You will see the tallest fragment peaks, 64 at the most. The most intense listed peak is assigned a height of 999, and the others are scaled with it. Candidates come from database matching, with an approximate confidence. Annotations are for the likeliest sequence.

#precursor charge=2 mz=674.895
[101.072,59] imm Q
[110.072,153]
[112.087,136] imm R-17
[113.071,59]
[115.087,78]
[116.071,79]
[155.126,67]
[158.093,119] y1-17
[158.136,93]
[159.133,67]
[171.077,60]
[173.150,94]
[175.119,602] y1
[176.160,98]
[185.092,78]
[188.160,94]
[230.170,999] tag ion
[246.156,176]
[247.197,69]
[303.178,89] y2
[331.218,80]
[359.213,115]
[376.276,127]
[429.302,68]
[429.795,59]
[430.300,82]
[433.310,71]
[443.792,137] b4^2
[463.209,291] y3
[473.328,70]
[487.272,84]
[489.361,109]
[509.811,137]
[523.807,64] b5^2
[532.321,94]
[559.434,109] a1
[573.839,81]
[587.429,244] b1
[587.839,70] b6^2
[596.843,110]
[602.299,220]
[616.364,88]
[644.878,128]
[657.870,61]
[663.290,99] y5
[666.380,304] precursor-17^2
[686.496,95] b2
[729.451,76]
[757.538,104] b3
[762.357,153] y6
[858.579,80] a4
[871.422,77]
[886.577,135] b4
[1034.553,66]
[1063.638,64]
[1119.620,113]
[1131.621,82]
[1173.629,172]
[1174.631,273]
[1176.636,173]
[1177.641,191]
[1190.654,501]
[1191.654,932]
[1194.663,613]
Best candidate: [TMT6plex]-K[TMT6plex]VAEC[Carbamidomethyl]QR
Assignment confidence: confident, 99%
Other possibilities: n/a
Chemical formula: C51[13C]8H103N15[15N]2O16S
Theoretical neutral mass: 1347.7698 Da
Matched intensity: 38%
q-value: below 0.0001
Stretches of unproven order: none

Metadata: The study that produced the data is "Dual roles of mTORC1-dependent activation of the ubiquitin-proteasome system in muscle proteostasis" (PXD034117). Origin (species): Mus musculus. Sample conditions: material: skeletal muscle. Proteins were subjected to digestion with trypsin. MS instrument: Q Exactive HF.